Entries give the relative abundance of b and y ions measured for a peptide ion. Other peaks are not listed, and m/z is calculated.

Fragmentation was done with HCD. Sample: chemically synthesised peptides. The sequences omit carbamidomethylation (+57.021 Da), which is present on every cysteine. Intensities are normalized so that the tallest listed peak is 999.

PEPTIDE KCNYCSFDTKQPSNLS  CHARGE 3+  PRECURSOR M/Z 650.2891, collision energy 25
106.050	110	y_1
219.134	120	y_2
363.639	30	b_5^2
407.155	50	b_6^2
517.262	100	y_5
538.202	30	b_8^2
566.239	60	b_4
588.726	30	b_9^2
652.774	30	b_10^2
716.803	180	b_11^2
726.270	50	b_5
773.415	60	y_7
808.845	90	b_13^2
813.302	120	b_6
865.867	999	b_14^2
874.463	40	y_8
922.409	130	b_15^2
960.370	60	b_7
989.490	50	y_9
1075.397	60	b_8
1176.445	30	b_9

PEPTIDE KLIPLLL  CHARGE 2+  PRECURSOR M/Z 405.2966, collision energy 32
132.102	639	y_1
242.186	70	b_2
245.186	240	y_2
355.270	599	b_3
452.323	350	b_4
455.323	60	y_4
565.407	999	b_5
678.491	240	b_6

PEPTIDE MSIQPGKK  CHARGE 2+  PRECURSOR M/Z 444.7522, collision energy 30
147.113	120	y_1
219.080	240	b_2
275.208	50	y_2
332.229	60	y_3
335.716	40	y_6^2
379.232	90	y_7^2
429.282	999	y_4
557.341	120	y_5
670.425	290	y_6
757.457	709	y_7

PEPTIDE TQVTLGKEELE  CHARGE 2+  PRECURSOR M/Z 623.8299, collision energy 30
148.060	150	y_1
230.114	999	b_2
261.145	90	y_2
329.182	200	b_3
430.230	50	b_4
493.761	30	b_9^2
543.314	20	b_5
647.325	40	y_5
704.346	270	y_6
817.430	120	y_7
918.478	350	y_8
986.515	100	b_9
1017.546	380	y_9
1099.599	30	b_10

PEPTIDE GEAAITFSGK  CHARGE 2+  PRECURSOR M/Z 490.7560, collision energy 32
147.113	330	y_1
187.071	999	b_2
204.134	160	y_2
258.108	539	b_3
291.166	360	y_3
326.687	30	y_6^2
329.146	150	b_4
438.235	280	y_4
462.245	20	y_9^2
539.282	719	y_5
652.366	549	y_6
723.404	430	y_7
794.441	599	y_8